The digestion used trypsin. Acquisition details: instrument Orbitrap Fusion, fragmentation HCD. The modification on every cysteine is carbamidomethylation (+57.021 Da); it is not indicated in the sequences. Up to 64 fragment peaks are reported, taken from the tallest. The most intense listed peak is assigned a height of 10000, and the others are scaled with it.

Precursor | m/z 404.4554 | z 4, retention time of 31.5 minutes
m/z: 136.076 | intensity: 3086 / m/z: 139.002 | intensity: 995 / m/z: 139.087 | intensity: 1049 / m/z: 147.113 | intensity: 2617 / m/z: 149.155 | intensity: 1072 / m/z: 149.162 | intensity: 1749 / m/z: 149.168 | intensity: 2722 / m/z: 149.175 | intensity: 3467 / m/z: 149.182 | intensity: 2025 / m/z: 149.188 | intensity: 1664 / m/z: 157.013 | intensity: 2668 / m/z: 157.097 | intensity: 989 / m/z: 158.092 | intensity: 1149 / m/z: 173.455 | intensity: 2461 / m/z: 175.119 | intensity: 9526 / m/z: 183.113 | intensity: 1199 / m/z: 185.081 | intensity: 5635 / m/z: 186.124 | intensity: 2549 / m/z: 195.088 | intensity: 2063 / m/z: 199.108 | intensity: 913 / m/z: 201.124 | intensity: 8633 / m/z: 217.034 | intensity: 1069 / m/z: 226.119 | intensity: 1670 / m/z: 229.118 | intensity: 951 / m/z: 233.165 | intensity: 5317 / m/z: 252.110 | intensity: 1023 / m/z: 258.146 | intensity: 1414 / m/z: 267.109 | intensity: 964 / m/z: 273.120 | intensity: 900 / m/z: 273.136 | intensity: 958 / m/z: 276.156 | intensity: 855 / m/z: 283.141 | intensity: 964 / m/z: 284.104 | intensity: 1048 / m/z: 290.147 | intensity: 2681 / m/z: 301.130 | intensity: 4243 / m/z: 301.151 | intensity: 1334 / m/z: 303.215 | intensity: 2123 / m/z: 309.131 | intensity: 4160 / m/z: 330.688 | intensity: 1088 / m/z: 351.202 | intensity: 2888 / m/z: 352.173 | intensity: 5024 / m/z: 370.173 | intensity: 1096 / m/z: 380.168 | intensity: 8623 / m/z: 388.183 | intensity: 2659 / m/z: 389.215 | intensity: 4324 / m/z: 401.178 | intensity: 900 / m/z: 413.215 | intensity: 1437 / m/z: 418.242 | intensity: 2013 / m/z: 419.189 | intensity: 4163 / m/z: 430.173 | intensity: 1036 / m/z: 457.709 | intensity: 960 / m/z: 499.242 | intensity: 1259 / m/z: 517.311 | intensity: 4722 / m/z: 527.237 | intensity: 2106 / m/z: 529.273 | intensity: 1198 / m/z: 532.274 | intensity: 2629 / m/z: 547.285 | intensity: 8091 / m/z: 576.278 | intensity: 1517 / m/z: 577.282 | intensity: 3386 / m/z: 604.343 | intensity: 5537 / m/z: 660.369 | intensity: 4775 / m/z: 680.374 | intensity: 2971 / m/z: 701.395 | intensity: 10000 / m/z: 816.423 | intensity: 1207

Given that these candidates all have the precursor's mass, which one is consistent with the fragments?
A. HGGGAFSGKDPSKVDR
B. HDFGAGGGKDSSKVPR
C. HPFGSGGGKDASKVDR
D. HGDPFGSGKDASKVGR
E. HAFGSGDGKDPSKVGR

Candidate A: HGGGAFSGKDPSKVDR.

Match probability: 99%
Fragment matches:
- 175.119: y1
- 290.147: y2
- 389.215: y3
- 517.311: y4
- 604.343: y5
- 701.395: y6
- 351.202: y6^2
- 816.423: y7
- 195.088: b2
- 252.110: b3
- 309.131: b4
- 380.168: b5
- 527.237: b6
- 457.709: b10^2
- 158.092: y1-17
- 273.120: y2-17
- 352.173: a5
- 499.242: a6
- 301.151: int. GKD
- 388.183: int. SGKD